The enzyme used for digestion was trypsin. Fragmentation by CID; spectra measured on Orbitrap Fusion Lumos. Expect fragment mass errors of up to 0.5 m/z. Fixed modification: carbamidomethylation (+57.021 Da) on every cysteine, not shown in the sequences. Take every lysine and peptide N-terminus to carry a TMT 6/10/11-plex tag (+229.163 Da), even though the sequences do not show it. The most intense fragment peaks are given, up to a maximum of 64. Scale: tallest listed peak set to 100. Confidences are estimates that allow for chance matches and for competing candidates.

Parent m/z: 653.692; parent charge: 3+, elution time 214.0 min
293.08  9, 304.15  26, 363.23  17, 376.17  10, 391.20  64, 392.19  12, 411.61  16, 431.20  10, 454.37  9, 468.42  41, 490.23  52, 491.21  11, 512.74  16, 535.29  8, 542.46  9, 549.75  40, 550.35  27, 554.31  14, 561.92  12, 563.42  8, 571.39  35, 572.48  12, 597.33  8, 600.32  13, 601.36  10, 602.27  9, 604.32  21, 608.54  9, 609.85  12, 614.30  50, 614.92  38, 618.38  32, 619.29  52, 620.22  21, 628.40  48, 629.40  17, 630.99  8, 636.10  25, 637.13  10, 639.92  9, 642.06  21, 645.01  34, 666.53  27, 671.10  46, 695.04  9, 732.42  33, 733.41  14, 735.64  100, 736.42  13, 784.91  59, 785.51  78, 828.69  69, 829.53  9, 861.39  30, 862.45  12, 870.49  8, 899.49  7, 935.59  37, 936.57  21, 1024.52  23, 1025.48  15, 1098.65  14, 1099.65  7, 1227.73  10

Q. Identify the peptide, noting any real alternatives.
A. DILGPPLYELEVSER
Confidence in the match: almost certain

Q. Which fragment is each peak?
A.
mz,ion
304.15,y2
391.20,y3
392.19,y3 iso1
431.20,y7++
468.42,b7++
490.23,y4
491.21,y4 iso1
512.74,y8++
549.75,b8++
571.39,b3
572.48,b3 iso1
614.30,b9++
619.29,y5
620.22,y5 iso1
628.40,b4
629.40,b4 iso1
666.53,y11++
671.10,b10++
695.04,y12++
732.42,y6
733.41,y6 iso1
735.64,b11++
784.91,b12++
828.69,b13++
861.39,y7
862.45,y7 iso1
935.59,b7
936.57,b7 iso1
1024.52,y8
1025.48,y8 iso1
1098.65,b8
1099.65,b8 iso1
1227.73,b9

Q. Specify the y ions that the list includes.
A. y2, y3, y4, y5, y6, y7, y8, y11 and y12.

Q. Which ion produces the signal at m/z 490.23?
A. m/z 490.23 is assigned as y4, that is, the last 4 residues (VSER), charge 1+.

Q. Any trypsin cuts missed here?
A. None.